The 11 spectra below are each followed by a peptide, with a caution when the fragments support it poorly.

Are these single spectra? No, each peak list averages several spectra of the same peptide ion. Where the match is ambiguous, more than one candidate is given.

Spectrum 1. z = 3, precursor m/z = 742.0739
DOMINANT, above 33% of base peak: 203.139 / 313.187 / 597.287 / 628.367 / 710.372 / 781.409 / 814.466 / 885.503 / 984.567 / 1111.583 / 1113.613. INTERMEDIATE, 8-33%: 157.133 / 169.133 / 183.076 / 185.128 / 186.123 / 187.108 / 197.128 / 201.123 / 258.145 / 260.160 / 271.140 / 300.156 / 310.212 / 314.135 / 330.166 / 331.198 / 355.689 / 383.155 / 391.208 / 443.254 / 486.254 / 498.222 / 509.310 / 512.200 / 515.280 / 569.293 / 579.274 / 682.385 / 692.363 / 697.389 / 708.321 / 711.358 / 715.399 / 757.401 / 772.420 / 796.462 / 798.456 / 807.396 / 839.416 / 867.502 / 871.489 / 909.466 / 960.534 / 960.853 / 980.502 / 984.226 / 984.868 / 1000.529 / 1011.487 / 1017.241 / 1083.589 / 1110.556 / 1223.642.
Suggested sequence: GKTDLISVAVEPTDSPVIAQAL [0.99]
Calculated monoisotopic mass: 2223.1998 Da
Backbone bonds with an ion: 11 of 21
Source protein: Cysteine synthase A (cysK, P0ABK5)
Species: Escherichia coli
Fragment annotation: {"885.50": "b9", "984.57": "b10", "597.29": "int(PTDSPV)", "1113.61": "b11", "203.14": "y2", "814.47": "b8", "628.37": "b6", "313.19": "y3-H2O", "1111.58": "y11", "197.13": "int(PV)", "443.25": "b9²⁺", "715.40": "b7", "201.12": "int(IS)", "169.13": "int(PV-CO)", "314.14": "int(PTD)", "697.39": "b7-H2O", "271.14": "int(AQA)", "185.13": "y2-H2O", "515.28": "b5", "258.15": "b5²⁺", "796.46": "b8-H2O", "330.17": "int(TDL)", "310.21": "int(PVI)", "186.12": "b2", "867.50": "b9-H2O", "509.31": "int(PVIAQ)", "331.20": "y3", "757.40": "b15²⁺", "187.11": "int(SV)", "498.22": "int(PTDSP)", "300.16": "int(AVE)"}

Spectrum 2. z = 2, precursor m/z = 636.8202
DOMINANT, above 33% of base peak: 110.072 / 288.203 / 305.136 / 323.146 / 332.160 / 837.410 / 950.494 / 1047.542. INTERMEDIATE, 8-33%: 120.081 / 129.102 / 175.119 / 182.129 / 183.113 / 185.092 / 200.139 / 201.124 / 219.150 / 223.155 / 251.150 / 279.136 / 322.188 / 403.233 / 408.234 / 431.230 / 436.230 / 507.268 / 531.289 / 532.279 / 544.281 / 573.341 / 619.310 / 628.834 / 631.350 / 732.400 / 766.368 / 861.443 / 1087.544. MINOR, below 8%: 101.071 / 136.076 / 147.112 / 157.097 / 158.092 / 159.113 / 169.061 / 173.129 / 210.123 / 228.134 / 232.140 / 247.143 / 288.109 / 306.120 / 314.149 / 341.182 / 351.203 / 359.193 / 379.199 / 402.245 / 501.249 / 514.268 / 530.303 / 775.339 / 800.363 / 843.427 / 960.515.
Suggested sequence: GQHIAEYADLR [0.99]
Calculated monoisotopic mass: 1271.6258 Da
Backbone bonds with an ion: 7 of 10
Source protein: Anaerobic glycerol-3-phosphate dehydrogenase subunit A (glpA, P0A9C0)
Species: Escherichia coli
Fragment annotation: {"288.20": "y2", "837.41": "y7", "323.15": "b3", "110.07": "H immonium", "950.49": "y8", "305.14": "b3-H2O", "175.12": "y1", "223.16": "int(HI-CO)", "544.28": "y9²⁺", "251.15": "int(HI)", "436.23": "b4", "403.23": "y3", "766.37": "y6", "1087.54": "y9", "322.19": "int(HIA)", "408.23": "a4", "507.27": "b5", "169.06": "b2-NH3", "306.12": "b3-NH3", "101.07": "Q immonium", "136.08": "Y immonium", "158.09": "a2"}

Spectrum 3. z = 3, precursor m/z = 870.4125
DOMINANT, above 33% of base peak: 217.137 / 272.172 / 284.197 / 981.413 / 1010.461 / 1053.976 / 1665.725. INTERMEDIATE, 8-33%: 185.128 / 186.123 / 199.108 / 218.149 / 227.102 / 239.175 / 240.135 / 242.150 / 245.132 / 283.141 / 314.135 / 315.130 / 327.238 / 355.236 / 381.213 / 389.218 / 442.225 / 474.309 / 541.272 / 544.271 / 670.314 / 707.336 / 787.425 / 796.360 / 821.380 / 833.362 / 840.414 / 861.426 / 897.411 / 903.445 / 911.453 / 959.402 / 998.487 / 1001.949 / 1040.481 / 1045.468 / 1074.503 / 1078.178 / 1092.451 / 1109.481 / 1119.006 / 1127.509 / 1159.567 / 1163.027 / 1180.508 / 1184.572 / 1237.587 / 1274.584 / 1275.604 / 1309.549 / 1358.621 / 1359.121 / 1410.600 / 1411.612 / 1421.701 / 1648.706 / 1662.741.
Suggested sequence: GLLAFSPEKPGTTEAQC(cam)N(deam)YYYAK [0.70]; or GLLAFSPEKPGTTEAQ(deam)C(cam)NYYYAK [0.20]
The fragments leave the site open.
Source protein: Soluble lytic murein transglycosylase (slt, P0AGC3)
Species: Escherichia coli
Fragment annotation under the best match: {"284.20": "b3", "381.21": "y3", "355.24": "b4", "544.27": "y4", "218.15": "y2", "707.34": "y5", "327.24": "a4", "1411.61": "y11", "1119.01": "y19-H2O²⁺", "1648.71": "y14-H2O", "1045.47": "y18-H2O²⁺", "1001.95": "y17-H2O²⁺"}

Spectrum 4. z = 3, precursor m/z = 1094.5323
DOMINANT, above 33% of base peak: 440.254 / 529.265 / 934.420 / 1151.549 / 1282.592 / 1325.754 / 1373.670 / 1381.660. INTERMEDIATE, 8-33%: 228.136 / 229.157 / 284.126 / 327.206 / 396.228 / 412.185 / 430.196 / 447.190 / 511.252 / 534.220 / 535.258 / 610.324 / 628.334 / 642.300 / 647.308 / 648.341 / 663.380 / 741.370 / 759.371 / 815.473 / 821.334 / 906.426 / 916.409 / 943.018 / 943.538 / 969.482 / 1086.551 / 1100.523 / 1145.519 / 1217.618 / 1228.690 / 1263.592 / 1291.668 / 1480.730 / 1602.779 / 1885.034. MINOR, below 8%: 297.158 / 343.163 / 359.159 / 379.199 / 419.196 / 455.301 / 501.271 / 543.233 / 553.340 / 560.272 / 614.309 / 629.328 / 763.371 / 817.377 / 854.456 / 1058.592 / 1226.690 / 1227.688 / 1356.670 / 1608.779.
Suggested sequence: GQYGHVVIDMYPLEPGSNPKGYEFIN(deam)DIK [0.60]; or GQYGHVVIDMYPLEPGSN(deam)PKGYEFINDIK [0.30]
The fragments leave the site open.
Source protein: Elongation factor G (fusA, P0A6M8)
Species: Escherichia coli
Fragment annotation under the best match: {"1263.59": "b11", "642.30": "b6", "1602.78": "b14", "1100.52": "b10", "741.37": "b7", "969.48": "b9", "854.46": "b8", "543.23": "b5", "614.31": "a6"}

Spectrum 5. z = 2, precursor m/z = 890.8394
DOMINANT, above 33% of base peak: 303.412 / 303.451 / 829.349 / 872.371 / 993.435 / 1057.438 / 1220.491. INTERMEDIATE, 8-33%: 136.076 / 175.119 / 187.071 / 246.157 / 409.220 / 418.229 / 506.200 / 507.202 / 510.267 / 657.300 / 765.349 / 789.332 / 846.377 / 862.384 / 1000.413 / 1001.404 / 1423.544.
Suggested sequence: GN(deam)GEDSYGGNGDM(ox)TYAR [0.99]
Calculated monoisotopic mass: 1779.6642 Da
Backbone bonds with an ion: 9 of 16
Fragment annotation: {"1057.44": "y10", "993.44": "y10-CH4SO", "829.35": "y7", "1220.49": "y11", "1001.40": "y9 iso1", "1000.41": "y9", "246.16": "y2", "175.12": "y1", "187.07": "int(GE)", "657.30": "y5", "409.22": "y3", "510.27": "y4", "136.08": "Y immonium", "765.35": "y7-CH4SO"}

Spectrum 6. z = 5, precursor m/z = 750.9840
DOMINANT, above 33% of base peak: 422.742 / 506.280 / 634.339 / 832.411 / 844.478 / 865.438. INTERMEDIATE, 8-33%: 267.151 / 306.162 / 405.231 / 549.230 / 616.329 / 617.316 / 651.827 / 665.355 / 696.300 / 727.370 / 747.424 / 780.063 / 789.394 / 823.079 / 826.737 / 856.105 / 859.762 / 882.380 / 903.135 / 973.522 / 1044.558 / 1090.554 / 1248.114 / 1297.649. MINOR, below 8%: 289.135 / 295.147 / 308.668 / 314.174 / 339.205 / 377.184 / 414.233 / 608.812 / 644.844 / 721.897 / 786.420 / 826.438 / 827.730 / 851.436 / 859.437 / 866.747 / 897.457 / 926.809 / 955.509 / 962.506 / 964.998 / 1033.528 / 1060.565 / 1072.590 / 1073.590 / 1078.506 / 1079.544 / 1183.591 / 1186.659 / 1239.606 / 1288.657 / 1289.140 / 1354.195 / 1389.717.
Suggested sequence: GVSKLEVNHDHLLEELDHNWEVLAEPIQTVMR [0.99]
Calculated monoisotopic mass: 3749.8835 Da
Backbone bonds with an ion: 18 of 31
Fragment annotation: {"832.41": "b21³⁺", "844.48": "y7", "634.34": "y5", "865.44": "b22³⁺", "422.74": "y7²⁺", "506.28": "y4", "1297.65": "b22²⁺", "1248.11": "b21²⁺", "747.42": "y6", "789.39": "b20³⁺", "727.37": "b19³⁺", "617.32": "y5-NH3", "1044.56": "y9", "973.52": "y8", "616.33": "y5-H2O", "306.16": "y2", "903.14": "b23³⁺", "405.23": "y3", "665.36": "b12²⁺", "1090.55": "b19²⁺", "339.21": "int(PIQ)", "1183.59": "b20²⁺", "308.67": "y5-H2O²⁺", "1354.20": "b23²⁺", "721.90": "b13²⁺", "965.00": "b17²⁺", "1033.53": "b18²⁺", "926.81": "b24³⁺", "608.81": "b11²⁺", "1289.14": "b22-NH3²⁺", "955.51": "y8-H2O", "1239.61": "b21-NH3²⁺", "289.14": "y2-NH3", "786.42": "b14²⁺", "1389.72": "b24²⁺", "314.17": "int(LAE)"}

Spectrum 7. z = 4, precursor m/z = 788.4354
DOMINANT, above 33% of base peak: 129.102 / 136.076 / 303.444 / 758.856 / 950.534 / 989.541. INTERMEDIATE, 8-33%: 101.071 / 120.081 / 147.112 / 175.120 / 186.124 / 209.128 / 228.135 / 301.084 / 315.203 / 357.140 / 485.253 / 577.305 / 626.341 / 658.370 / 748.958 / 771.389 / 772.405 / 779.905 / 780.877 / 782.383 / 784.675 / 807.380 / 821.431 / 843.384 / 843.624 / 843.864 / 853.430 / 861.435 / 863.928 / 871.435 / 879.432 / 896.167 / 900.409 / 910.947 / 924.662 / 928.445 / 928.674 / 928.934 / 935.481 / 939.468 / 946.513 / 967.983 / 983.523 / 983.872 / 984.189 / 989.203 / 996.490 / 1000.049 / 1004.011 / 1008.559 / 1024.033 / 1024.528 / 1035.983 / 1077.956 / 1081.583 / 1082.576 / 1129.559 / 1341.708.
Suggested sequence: GKQYEVGVKYVPEDRPIVVTGALYQLTK [0.90]
Calculated monoisotopic mass: 3149.7125 Da
Backbone bonds with an ion: 8 of 27
Fragment annotation: {"129.10": "y1-H2O", "950.53": "y17²⁺", "989.54": "b9", "136.08": "Y immonium", "186.12": "b2", "946.51": "y25³⁺", "1081.58": "y19²⁺", "626.34": "b11²⁺", "147.11": "y1", "861.44": "b8", "989.20": "y26³⁺", "772.41": "b21³⁺", "1000.05": "y18²⁺", "101.07": "Q immonium"}

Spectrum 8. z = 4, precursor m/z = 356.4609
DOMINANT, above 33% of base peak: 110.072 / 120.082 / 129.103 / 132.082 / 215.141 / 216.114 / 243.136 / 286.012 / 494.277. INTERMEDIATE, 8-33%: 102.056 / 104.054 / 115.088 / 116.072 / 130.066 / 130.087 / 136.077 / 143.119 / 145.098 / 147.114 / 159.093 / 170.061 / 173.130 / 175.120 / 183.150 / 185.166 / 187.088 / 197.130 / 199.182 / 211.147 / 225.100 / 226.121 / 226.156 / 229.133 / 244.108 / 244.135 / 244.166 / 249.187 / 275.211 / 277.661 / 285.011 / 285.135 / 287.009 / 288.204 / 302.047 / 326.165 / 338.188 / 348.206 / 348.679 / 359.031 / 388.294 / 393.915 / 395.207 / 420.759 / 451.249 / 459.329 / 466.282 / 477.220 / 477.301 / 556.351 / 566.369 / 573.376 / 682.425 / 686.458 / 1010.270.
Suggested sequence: GWSHIGVINALKK [0.99]
Calculated monoisotopic mass: 1421.8143 Da
Backbone bonds with an ion: 7 of 12
Source protein: NTE family protein RssA (rssA, P0AFR0)
Species: Escherichia coli
Fragment annotation: {"129.10": "y1-H2O", "216.11": "a2", "110.07": "H immonium", "159.09": "W immonium", "147.11": "y1", "573.38": "y5", "459.33": "y4", "275.21": "y2", "130.09": "y1-NH3", "244.11": "b2", "556.35": "y5-NH3", "388.29": "y3", "686.46": "y6", "393.92": "y11³⁺"}

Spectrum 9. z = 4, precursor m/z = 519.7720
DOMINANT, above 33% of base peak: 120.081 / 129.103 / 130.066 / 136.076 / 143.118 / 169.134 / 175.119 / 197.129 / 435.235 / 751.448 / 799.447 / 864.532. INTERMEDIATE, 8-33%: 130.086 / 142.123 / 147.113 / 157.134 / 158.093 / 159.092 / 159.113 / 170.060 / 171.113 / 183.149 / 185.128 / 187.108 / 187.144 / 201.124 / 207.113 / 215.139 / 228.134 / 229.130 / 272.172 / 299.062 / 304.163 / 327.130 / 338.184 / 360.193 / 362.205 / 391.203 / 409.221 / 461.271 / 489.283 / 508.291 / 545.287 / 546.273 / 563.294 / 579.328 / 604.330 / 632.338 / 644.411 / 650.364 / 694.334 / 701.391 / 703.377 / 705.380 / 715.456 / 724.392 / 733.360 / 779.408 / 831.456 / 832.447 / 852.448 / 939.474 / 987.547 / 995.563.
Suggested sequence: GIPVYAPDNVNHPLWVER [0.90]
Calculated monoisotopic mass: 2075.0589 Da
Backbone bonds with an ion: 5 of 17
Source protein: Bifunctional polymyxin resistance protein ArnA (arnA, P77398)
Species: Escherichia coli
Fragment annotation: {"136.08": "Y immonium", "175.12": "y1", "143.12": "a2", "799.45": "y6", "159.09": "W immonium", "360.19": "int(PVY)", "158.09": "y1-NH3", "304.16": "y2", "327.13": "int(PDN)", "632.34": "y10²⁺", "171.11": "b2"}

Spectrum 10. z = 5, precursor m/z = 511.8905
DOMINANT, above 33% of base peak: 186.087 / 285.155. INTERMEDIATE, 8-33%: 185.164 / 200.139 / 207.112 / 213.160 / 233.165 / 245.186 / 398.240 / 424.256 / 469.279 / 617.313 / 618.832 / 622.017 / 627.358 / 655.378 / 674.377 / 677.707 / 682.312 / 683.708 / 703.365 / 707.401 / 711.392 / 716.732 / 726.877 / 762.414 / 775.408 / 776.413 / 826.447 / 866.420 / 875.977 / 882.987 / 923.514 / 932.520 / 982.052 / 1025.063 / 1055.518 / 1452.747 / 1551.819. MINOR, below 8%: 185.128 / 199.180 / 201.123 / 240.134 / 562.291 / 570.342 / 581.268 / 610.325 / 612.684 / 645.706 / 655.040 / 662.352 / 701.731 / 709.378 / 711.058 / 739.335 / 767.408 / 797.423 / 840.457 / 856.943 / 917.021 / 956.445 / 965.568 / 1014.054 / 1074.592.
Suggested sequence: GQVLAKPGTIKPHTKFESEVYIL [0.90]
Calculated monoisotopic mass: 2554.4159 Da
Backbone bonds with an ion: 9 of 22
Fragment annotation: {"186.09": "b2", "285.16": "b3", "683.71": "b19³⁺", "1025.06": "b19²⁺", "469.28": "b5", "716.73": "b20³⁺", "398.24": "b4", "245.19": "y2", "917.02": "b17²⁺", "965.57": "b10", "1074.59": "b20²⁺"}

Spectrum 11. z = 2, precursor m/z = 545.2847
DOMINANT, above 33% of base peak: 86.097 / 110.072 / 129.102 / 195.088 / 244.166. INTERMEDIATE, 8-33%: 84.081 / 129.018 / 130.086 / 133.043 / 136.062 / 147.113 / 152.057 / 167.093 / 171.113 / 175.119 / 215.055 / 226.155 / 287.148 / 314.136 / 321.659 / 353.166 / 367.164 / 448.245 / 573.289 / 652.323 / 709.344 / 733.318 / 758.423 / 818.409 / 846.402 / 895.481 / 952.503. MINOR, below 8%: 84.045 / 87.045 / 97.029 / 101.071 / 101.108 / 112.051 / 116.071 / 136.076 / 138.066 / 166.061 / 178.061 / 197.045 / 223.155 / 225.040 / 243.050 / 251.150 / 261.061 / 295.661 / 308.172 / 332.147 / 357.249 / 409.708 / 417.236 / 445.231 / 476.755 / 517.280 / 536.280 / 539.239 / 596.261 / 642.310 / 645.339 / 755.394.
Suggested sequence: HGHLQC(cam)LPK [0.99]
Calculated monoisotopic mass: 1088.5549 Da
Backbone bonds with an ion: 8 of 8
Source protein: Nickel-responsive regulator (nikR, P0A6Z6)
Species: Escherichia coli
Fragment annotation: {"110.07": "H immonium", "244.17": "y2", "195.09": "b2", "129.10": "y1-H2O", "86.10": "L/I immonium", "84.08": "K-NH3 immonium", "147.11": "y1", "367.16": "b6²⁺", "226.16": "y2-H2O", "314.14": "b3-H2O", "846.40": "b7", "733.32": "b6", "818.41": "a7", "130.09": "y1-NH3", "573.29": "b5", "758.42": "y6", "167.09": "a2", "895.48": "y7", "952.50": "y8", "287.15": "b5²⁺", "448.25": "y7²⁺", "133.04": "C(cam) immonium", "251.15": "int(HL)", "445.23": "b4", "645.34": "y5", "476.76": "y8²⁺", "332.15": "b3", "536.28": "parent-H2O²⁺", "101.11": "K immonium", "517.28": "y4", "84.05": "Q-NH3 immonium", "357.25": "y3", "539.24": "int(HLQC(cam))", "308.17": "int(GHL)", "223.16": "int(HL-CO)", "101.07": "Q immonium", "417.24": "a4"}

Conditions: Sample origin: Escherichia coli. The spectra were recorded with HCD fragmentation.